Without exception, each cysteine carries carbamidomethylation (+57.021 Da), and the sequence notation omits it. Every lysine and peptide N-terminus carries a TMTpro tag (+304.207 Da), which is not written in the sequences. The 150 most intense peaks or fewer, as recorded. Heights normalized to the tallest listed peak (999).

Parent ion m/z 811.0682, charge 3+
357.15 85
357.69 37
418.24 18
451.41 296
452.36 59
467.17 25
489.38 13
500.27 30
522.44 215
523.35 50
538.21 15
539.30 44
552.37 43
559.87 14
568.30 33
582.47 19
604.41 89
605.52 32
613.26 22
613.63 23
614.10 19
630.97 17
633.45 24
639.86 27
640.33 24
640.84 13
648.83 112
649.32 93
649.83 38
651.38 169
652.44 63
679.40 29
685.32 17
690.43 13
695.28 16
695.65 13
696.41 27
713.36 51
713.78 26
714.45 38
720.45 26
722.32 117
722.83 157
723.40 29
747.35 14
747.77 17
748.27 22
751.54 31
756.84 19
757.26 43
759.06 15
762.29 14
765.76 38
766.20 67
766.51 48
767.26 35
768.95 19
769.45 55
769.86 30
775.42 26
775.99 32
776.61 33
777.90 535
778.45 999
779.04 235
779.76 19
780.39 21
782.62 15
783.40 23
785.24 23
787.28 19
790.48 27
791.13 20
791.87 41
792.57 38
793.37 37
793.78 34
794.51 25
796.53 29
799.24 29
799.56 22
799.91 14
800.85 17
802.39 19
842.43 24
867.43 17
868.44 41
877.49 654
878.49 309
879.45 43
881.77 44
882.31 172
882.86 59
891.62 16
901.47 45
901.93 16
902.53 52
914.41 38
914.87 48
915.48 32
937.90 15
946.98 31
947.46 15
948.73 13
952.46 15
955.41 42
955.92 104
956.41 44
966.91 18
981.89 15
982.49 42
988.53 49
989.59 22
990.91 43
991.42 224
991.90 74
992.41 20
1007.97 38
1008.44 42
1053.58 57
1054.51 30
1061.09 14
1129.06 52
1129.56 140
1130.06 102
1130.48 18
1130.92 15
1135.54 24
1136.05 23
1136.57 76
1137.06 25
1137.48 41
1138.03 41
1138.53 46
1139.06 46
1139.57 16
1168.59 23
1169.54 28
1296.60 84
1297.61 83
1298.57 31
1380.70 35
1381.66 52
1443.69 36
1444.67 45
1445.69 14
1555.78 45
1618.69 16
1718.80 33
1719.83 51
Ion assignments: 451.41 y1 +K; 522.44 y2 +A; 651.38 y3 +E; 901.47 y5 +SY; 988.53 y6 +S; 1135.54 y7 +F; 679.40 b4; 1053.58 b7 +STW; 1168.59 b8 +D; 1296.60 b10 +GA; 648.83 b10^2; 1443.69 b11 +F; 722.83 b11^2; 955.92 b15^2; 991.42 b16^2 +A; 882.31 b14-H2O^2 or b14-NH3^2; 452.36 y1+i; 523.35 y2+i; 652.44 y3+i; 989.59 y6+i; 1054.51 b7+i; 1297.61 b10+i
Peptide: GTDTSTWDGAFSSYEAK - 90%
Modified residues: only the fixed ones
Calculated mass: 2430.1836 Da
Matched intensity: 24%
Backbone bonds with an ion: 9 of 16
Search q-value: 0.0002
Organism: Streptomyces formicae

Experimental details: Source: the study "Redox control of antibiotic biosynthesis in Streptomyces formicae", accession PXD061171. The material is from Streptomyces formicae. For digestion, trypsin was used. Fragment spectra were generated by CID and measured on Orbitrap Eclipse. The fragment scans are low resolution (about ±0.5 m/z).